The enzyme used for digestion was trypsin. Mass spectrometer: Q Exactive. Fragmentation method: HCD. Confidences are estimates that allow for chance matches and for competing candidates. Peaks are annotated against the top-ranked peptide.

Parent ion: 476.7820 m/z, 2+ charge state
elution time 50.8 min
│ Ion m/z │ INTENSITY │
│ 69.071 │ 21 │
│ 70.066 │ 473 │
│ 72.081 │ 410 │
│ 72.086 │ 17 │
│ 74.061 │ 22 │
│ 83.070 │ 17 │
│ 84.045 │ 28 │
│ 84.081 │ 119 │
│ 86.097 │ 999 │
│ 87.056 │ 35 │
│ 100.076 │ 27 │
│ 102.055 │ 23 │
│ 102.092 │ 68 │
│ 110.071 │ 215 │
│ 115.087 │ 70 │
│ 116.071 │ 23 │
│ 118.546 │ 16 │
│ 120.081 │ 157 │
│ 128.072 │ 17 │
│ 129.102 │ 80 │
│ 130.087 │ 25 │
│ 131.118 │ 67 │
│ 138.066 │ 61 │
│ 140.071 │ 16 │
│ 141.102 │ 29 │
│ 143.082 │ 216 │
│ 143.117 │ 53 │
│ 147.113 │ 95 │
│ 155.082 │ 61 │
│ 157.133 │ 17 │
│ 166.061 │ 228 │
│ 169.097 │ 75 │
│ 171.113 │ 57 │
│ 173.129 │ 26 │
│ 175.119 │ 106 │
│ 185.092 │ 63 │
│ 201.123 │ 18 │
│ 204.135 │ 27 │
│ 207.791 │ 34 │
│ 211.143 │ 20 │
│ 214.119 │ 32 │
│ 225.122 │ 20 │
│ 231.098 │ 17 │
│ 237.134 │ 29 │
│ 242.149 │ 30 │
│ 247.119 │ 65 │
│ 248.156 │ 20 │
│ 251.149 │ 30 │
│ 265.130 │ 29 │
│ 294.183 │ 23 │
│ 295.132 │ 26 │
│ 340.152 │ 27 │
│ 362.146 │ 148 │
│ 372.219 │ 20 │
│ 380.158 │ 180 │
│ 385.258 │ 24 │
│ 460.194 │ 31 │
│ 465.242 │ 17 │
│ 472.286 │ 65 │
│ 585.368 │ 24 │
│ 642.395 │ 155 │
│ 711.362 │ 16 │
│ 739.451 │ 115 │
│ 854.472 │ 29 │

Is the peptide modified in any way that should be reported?
No, none to report.

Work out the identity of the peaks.
86.097: L/I immonium, 70.066: P immonium, 143.082: b2, 642.395: y6, 739.451: y7, 175.119: y1, 169.097: internal-AP, 115.087: a2, 472.286: y4, 185.092: internal-SP, 155.082: internal-PG, 171.113: internal-GL, 143.117: internal-GL-CO, 214.119: b3, 141.102: internal-AP-CO, 173.129: internal-LS-CO, 385.258: y3, 585.368: y5, 211.143: internal-PL, 201.123: internal-LS

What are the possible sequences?
AAAPGLSPLR [99%]

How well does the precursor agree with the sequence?
Error in ppm: -0.8 (calculated m/z 476.7824).

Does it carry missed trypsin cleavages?
None present.

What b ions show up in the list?
b2 and b3.

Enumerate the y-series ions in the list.
y1, y3, y4, y5, y6 and y7.